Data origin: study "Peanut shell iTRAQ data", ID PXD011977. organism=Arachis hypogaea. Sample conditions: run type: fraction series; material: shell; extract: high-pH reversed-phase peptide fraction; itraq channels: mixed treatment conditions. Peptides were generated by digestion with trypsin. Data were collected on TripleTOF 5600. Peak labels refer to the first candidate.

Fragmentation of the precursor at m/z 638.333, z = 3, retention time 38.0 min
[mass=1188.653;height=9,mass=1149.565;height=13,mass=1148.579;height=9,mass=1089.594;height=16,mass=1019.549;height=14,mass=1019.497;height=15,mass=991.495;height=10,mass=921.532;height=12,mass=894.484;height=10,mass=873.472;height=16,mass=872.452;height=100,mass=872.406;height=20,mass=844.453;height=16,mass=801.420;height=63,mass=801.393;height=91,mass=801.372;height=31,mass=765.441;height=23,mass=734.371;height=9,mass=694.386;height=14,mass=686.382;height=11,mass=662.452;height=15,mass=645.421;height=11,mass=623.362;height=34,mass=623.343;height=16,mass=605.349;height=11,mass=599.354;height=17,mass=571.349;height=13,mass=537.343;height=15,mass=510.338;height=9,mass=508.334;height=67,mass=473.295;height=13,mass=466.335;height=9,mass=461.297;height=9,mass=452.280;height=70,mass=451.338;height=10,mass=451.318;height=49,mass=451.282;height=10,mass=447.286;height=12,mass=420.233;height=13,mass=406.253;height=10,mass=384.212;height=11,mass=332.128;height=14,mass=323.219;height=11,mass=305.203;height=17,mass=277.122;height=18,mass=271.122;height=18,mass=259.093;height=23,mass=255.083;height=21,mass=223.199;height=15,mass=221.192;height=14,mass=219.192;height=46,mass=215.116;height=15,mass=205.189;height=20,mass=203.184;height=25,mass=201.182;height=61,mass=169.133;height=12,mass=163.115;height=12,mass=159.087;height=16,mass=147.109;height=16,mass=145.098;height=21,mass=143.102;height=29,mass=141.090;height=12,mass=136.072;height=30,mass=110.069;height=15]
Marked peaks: 872.452 [b5], 452.280 [b1], 508.334 [y2], 801.420 [b4], 451.318 [y1], 623.362 [y3], 765.441 [y5], 599.354 [b2], 844.453 [a5], 1019.497 [b6], 571.349 [a2], 686.382 [b3], 894.484 [y6], 1148.579 [b7]
Peptide candidates:
#1 (+304.21)-FFSDAFEAAN(+0.98)GK(+304.21), near certain, 99%
Molecular formula: C74[13C]14H129N19[15N]2O26
Bond coverage: 10 of 11
From protein: Subtilisin-like protease (Ahy_B04g073476, A0A444ZQH8)
Protein's organism: Arachis hypogaea
Order not fixed by the main ion series: none